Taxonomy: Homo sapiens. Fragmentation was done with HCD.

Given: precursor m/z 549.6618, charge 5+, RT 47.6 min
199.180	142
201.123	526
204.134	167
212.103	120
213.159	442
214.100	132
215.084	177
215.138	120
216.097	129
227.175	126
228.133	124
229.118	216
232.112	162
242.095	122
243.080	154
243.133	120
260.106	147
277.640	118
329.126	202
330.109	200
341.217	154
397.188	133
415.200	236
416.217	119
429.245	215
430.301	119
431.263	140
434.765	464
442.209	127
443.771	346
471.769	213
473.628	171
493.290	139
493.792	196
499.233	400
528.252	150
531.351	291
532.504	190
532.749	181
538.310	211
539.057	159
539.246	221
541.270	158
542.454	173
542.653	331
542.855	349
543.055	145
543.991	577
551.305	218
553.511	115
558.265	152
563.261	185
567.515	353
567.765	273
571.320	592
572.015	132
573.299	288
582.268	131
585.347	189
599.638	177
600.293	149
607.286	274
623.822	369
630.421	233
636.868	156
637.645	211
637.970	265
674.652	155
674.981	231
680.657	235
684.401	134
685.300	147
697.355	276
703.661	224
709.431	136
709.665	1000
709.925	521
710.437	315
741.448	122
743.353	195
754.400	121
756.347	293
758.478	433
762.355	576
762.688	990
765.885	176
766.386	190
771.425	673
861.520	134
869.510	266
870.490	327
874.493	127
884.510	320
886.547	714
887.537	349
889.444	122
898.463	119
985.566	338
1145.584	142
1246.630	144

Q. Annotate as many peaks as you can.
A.
| m/z | ion |
|---|---|
| 204.13 | y2 +GK |
| 429.25 | y4 +PQ |
| 585.35 | y5 +R |
| 771.43 | y6 +W |
| 884.51 | y7 +I |
| 985.57 | y8 +T |
| 1145.58 | y9 +C(cam) |
| 573.30 | y9^2+ |
| 1246.63 | y10 +T |
| 623.82 | y10^2+ |
| 416.22 | y10^3+ |
| 697.36 | y11^2+ +F |
| 765.89 | y12^2+ +H |
| 637.65 | y15^3+ +DHQ |
| 680.66 | y16^3+ +E |
| 709.67 | y17^3+ +S |
| 743.35 | y18^3+ +T |
| 762.36 | y19^3+ +G |
| 260.11 | b2 +QM |
| 754.40 | y6-NH3 |
| 889.44 | y14-H2O^2+ |
| 242.10 | b2-H2O |
| 243.08 | b2-NH3 |
| 329.13 | b3-H2O |
| 330.11 | b3-NH3 |
| 442.21 | b4-H2O |
| 499.23 | b5-H2O |
| 232.11 | a2 |
| 762.69 | y19^3+ isotope |
| 766.39 | y12^2+ isotope |

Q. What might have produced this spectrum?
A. QMSLGTSEDHQHFTC(cam)TIWRPQGK (almost certain)

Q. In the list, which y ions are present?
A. y2, y4, y5, y6, y7, y8, y9, y10, y11, y12, y15, y16, y17, y18 and y19.